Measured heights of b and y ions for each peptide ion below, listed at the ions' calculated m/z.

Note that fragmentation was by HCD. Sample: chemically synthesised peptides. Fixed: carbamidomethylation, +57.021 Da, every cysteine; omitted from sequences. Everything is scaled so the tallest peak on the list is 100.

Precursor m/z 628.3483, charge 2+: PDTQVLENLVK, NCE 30
```text
147.113 (41%) = y1
213.087 (83%) = b2
246.181 (24%) = y2
314.135 (39%) = b3
359.265 (8%) = y3
442.193 (49%) = b4
473.308 (25%) = y4
522.308 (5%) = y9 2+
541.262 (40%) = b5
602.351 (37%) = y5
654.346 (14%) = b6
715.435 (100%) = y6
783.388 (12%) = b7
814.503 (86%) = y7
897.431 (23%) = b8
942.562 (30%) = y8
1010.515 (16%) = b9
1043.609 (71%) = y9
1109.584 (5%) = b10
1158.636 (50%) = y10
```

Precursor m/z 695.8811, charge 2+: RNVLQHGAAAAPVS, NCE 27
```text
205.118 (3%) = y2
302.171 (79%) = y3
370.220 (1%) = b3
373.208 (13%) = y4
403.225 (3%) = b7 2+
438.744 (11%) = b8 2+
474.262 (28%) = b9 2+
483.304 (3%) = b4
509.781 (55%) = b10 2+
515.282 (1%) = y6
545.299 (100%) = b11 2+
593.826 (15%) = b12 2+
611.362 (8%) = b5
643.360 (31%) = b13 2+
748.421 (7%) = b6
780.400 (4%) = y9
805.443 (2%) = b7
876.480 (4%) = b8
947.517 (6%) = b9
1018.554 (13%) = b10
1089.591 (67%) = b11
```

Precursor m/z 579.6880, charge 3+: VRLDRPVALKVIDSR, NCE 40
```text
175.119 (18%) = y1
256.177 (3%) = b2
262.151 (100%) = y2
320.698 (5%) = b5 2+
377.178 (2%) = y3
454.277 (2%) = b8 2+
484.288 (11%) = b4
490.262 (5%) = y4
510.819 (2%) = b9 2+
574.867 (20%) = b10 2+
589.330 (9%) = y5
624.401 (5%) = b11 2+
627.388 (2%) = y11 2+
640.389 (1%) = b5
680.943 (2%) = b12 2+
717.425 (6%) = y6
738.456 (15%) = b13 2+
741.444 (3%) = y13 2+
819.494 (3%) = y14 2+
830.509 (2%) = y7
901.547 (2%) = y8
1020.631 (2%) = b9
1097.668 (3%) = y10
```

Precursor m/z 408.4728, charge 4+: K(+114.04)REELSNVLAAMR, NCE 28
```text
175.119 (13%) = y1
224.620 (3%) = y4 2+
281.163 (2%) = y5 2+
306.159 (5%) = y2
377.197 (24%) = y3
385.711 (6%) = b5 2+
429.227 (10%) = b6 2+
448.234 (100%) = y4
486.249 (27%) = b7 2+
528.289 (4%) = b3
535.783 (21%) = b8 2+
561.318 (26%) = y5
657.331 (4%) = b4
770.416 (7%) = b5
857.448 (7%) = b6
971.490 (22%) = b7
```